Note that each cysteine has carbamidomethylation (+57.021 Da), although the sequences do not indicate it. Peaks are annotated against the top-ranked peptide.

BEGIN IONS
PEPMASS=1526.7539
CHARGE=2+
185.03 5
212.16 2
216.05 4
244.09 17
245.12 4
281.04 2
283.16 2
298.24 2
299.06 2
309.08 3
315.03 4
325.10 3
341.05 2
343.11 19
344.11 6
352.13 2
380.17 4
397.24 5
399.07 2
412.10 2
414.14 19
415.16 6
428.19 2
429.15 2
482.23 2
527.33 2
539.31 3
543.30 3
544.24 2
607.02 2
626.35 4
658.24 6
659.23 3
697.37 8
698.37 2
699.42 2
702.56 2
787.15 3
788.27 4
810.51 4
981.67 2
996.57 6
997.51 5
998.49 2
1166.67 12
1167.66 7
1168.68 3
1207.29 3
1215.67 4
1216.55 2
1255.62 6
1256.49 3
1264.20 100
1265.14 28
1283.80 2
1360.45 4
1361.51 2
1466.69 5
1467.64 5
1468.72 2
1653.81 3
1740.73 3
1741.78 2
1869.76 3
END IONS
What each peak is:
mz,ion
414.14,b4
343.11,b3
244.09,b2
1166.67,y10
697.37,y6
1167.66,y10+i
415.16,b4+i
996.57,y8
1466.69,y13
397.24,b4-NH3
1467.64,y13+i
185.03,y1
997.51,y8+i
315.03,a3
810.51,y7
626.35,y5
216.05,a2
1869.76,b17-NH3
325.10,b3-H2O
539.31,y4
527.33,b5
298.24,y2
698.37,y6+i
Peptide call: NEVAIPPNAYDESWGQDGIWIASQLLR[Label:13C(6)15N(4)]
Estimated probability: 98%
Competing matches: n/a
PTMs: a heavy SILAC label on R27
Theoretical neutral mass: 3051.4966 Da
Precursor error: -1.1 ppm
Species: Homo sapiens
Measured neutral mass: 3051.493 Da
Order taken from the database: N1-E2, P6-W14, G15-D17, G18-I19, Q24-L25

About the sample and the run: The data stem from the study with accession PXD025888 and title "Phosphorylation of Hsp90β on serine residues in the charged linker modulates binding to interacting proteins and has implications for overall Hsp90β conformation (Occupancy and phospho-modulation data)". Source species: Homo sapiens. Analysis was carried out on Orbitrap Fusion. Fragment tolerance: 0.5 m/z.